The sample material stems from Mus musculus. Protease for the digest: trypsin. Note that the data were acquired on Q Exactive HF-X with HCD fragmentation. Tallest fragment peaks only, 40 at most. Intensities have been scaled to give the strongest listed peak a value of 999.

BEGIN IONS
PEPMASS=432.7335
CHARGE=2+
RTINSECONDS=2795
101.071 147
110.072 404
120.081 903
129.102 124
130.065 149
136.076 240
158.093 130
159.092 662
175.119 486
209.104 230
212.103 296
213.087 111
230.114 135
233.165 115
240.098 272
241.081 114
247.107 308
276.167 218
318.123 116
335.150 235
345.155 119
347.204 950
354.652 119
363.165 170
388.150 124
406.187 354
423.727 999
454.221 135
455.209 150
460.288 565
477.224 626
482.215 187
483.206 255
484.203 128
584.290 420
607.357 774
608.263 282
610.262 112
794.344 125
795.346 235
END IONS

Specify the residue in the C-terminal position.
Arginine, i.e. R.

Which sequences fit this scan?
QEFLATR (almost certain)

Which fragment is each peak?
175.119 (y1+) | 276.167 (y2+) | 347.204 (y3+) | 460.288 (y4+) | 607.357 (y5+) | 158.093 (y1-NH3+) | 240.098 (b2-H2O+) | 241.081 (b2-NH3+) | 388.150 (b3-NH3+) | 101.071 (a1+) | 230.114 (a2+) | 423.727 (parent-H2O++) | 120.081 (immonium F)

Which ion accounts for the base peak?
m/z 423.727: parent-H2O++, the whole peptide after loss of water.

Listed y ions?
y1, y2, y3, y4 and y5.